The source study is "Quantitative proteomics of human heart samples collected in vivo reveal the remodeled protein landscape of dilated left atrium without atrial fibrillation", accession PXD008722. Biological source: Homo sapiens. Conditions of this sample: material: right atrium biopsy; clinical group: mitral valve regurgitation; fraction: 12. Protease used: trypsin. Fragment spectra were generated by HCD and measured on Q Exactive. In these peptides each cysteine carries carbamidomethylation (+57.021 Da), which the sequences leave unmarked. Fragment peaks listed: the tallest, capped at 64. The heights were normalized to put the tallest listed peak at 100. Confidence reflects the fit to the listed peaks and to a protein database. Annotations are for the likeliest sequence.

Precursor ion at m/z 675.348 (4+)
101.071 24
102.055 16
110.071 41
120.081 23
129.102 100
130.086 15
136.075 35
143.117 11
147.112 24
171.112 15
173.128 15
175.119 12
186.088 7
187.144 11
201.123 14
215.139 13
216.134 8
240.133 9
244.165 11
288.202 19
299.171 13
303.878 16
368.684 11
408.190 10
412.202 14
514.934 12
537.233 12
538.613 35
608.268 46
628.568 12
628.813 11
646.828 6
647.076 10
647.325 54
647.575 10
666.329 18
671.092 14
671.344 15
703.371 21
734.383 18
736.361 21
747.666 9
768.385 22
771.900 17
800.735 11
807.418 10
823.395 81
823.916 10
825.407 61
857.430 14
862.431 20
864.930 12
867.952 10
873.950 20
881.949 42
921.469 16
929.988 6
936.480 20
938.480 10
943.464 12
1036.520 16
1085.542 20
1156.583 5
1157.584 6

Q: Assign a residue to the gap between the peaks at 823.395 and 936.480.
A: The peaks are 113.085 apart, matching leucine or isoleucine (L/I) with residue mass 113.084.

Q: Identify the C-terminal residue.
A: K (lysine).

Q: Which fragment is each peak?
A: 147.112 -> y1; 408.190 -> y3; 537.233 -> y4; 608.268 -> y5; 736.361 -> y6; 368.684 -> y6(2+); 823.395 -> y7; 412.202 -> y7(2+); 936.480 -> y8; 646.828 -> y11(2+); 703.371 -> y12(2+); 771.900 -> y13(2+); 514.934 -> y13(3+); 807.418 -> y14(2+); 538.613 -> y14(3+); 864.930 -> y15(2+); 921.469 -> y16(2+); 1036.520 -> y18(2+); 800.735 -> y21(3+); 862.431 -> y23(3+); 647.076 -> y23(4+); 171.112 -> b2; 299.171 -> b3; 857.430 -> b8; 1085.542 -> b10; 1156.583 -> b11; 647.325 -> b12(2+); 768.385 -> b14(2+); 825.407 -> b15(2+); 881.949 -> b16(2+); 129.102 -> y1-H2O; 130.086 -> y1-NH3; 143.117 -> a2; 671.092 -> parent-NH3(4+); 173.128 -> int LS-CO; 186.088 -> int GQ; 201.123 -> int LS; 216.134 -> int SK; 101.071 -> immonium Q; 102.055 -> immonium E; 110.071 -> immonium H; 671.344 -> parent-NH3(4+) isotope; 1157.584 -> b11 isotope

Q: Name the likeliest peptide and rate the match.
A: LGQAEKTELDAHLENLLSKAECTK, high, 99%